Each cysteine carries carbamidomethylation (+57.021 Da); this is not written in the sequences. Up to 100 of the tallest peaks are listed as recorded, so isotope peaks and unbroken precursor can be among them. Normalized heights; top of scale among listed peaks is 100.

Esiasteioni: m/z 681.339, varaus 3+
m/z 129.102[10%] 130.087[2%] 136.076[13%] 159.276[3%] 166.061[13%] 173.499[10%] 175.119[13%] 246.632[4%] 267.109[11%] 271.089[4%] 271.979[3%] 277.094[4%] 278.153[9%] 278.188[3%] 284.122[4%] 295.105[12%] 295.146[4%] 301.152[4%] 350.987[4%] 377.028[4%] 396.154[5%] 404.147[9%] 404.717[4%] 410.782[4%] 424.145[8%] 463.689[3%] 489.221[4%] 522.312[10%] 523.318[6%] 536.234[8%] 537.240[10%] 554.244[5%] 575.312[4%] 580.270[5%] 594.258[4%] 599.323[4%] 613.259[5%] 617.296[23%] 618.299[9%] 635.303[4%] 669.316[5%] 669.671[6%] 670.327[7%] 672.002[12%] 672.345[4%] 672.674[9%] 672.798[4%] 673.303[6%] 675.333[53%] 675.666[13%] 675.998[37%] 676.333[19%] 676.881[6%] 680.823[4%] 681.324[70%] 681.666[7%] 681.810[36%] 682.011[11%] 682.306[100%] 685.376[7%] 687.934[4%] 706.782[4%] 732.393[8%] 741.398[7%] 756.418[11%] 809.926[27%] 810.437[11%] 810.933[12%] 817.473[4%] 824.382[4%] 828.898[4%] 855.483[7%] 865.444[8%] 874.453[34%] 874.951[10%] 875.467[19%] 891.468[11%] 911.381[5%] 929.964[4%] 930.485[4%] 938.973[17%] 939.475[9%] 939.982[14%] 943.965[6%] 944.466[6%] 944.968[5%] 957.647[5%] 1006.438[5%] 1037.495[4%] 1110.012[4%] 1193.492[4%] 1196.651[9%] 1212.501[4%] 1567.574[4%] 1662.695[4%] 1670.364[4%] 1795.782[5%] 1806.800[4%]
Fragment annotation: 175.119 [y1] | 522.312 [y4] | 685.376 [y5] | 756.418 [y6] | 855.483 [y7] | 1196.651 [y10] | 676.881 [y11(2+)] | 741.398 [y12(2+)] | 809.926 [y13(2+)] | 874.453 [y14(2+)] | 938.973 [y15(2+)] | 166.061 [b1] | 295.105 [b2] | 424.145 [b3] | 594.258 [b9(2+)] | 732.393 [y12-18(2+)] | 865.444 [y14-18(2+)] | 929.964 [y15-18(2+)] | 277.094 [b2-18] | 463.689 [b7-17(2+)] | 267.109 [a2] | 396.154 [a3] | 675.333 [precursor-18(3+)] | 136.076 [immonium Y] | 523.318 [y4 13C] | 675.666 [precursor-18(3+) 13C] | 874.951 [y14(2+) 13C] | 939.475 [y15(2+) 13C] | 939.982 [y15(2+) 13C2]
Top candidate: (+27.99)-HEEHERPPFVAYPHLR
Est. probability: 85%
Also possible: other, 15%
Mods: formylation on the N-terminus
Calculated mass: 2040.9918 Da
Bonds covered: 11 of 15
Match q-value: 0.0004
From protein: Cytochrome c oxidase subunit 6A1, mitochondrial (Cox6a1, P43024)
Position in protein: 65-80
Species: Mus musculus
Stretches of unproven order: P7-F9, P13-L15

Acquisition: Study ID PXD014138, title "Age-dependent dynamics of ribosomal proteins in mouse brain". Species: Mus musculus. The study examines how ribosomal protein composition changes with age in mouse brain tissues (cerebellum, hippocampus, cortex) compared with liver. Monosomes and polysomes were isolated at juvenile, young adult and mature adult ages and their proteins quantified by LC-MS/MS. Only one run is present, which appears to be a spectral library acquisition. Experimental condition: strain: CD-1 IGS. Proteins were subjected to digestion with trypsin. Analysis was carried out on Orbitrap Fusion.